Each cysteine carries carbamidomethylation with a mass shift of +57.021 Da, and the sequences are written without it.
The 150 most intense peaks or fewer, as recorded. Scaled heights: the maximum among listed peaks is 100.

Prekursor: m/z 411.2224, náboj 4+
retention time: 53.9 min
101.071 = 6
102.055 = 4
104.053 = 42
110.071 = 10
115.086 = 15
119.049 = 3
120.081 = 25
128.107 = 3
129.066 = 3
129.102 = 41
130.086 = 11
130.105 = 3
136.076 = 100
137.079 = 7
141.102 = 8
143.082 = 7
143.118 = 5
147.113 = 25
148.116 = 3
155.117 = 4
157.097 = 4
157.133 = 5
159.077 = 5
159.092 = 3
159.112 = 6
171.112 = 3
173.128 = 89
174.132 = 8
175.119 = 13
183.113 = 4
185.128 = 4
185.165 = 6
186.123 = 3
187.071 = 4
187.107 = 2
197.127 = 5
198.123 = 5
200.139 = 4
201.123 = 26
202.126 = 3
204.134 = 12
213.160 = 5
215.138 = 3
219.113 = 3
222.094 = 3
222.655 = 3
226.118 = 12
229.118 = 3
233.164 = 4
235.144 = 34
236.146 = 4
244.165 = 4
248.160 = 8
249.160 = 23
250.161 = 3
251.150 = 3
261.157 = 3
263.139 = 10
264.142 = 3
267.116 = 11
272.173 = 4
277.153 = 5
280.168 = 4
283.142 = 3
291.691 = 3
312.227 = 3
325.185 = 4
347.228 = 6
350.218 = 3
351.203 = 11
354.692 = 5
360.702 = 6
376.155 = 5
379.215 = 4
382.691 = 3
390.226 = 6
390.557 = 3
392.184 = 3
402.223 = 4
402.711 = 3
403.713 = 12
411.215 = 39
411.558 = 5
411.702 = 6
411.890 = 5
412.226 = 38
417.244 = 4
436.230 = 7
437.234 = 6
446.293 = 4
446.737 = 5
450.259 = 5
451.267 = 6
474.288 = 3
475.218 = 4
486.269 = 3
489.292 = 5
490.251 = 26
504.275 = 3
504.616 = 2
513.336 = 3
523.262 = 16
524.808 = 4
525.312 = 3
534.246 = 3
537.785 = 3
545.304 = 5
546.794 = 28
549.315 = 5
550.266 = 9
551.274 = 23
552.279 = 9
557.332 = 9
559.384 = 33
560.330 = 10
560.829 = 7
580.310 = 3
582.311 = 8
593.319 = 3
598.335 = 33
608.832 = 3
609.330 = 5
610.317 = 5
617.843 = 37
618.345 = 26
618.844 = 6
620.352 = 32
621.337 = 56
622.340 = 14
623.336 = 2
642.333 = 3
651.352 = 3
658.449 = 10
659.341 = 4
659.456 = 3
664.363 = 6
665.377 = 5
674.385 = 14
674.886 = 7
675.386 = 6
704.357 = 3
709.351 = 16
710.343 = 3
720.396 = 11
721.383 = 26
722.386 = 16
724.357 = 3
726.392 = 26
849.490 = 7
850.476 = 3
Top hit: MYLDAAKKQEIFGK, almost certain
Mods: none | Elemental formula: C75H120N18O21S | Precursor error: +0.5 ppm | Cleavages seen: 11 of 13 | Neutral mass: 1640.860 Da
Annotation:
- 147.113: y1
- 204.134: y2
- 351.203: y3
- 721.383: y6
- 849.490: y7
- 489.292: y8++
- 524.808: y9++
- 560.330: y10++
- 617.843: y11++
- 674.385: y12++
- 504.275: y13+++
- 129.102: y1-H2O
- 130.086: y1-NH3
- 186.123: y2-H2O
- 187.107: y2-NH3
- 704.357: y6-NH3
- 608.832: y11-H2O++
- 609.330: y11-NH3++
- 665.377: y12-H2O++
- 267.116: a2
- 392.184: int(YLD)
- 101.071: Imm-Q
- 102.055: Imm-E
- 104.053: Imm-M
- 120.081: Imm-F
- 136.076: Imm-Y
- 130.105: y1-H2O M+1
- 137.079: Imm-Y M+1
- 148.116: y1 M+1
- 525.312: y9++ M+1
- 560.829: y10++ M+1
- 618.345: y11++ M+1
- 618.844: y11++ M+2
- 674.886: y12++ M+1
- 675.386: y12++ M+2
- 722.386: y6 M+1

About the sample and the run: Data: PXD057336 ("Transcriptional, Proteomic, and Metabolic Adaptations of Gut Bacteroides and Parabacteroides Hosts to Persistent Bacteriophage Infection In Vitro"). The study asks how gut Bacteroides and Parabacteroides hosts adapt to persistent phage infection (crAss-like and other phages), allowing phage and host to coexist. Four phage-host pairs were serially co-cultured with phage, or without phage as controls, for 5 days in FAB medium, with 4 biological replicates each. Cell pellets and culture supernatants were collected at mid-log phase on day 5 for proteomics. The digesting enzyme was trypsin. Acquisition: HCD on Orbitrap Exploris 480.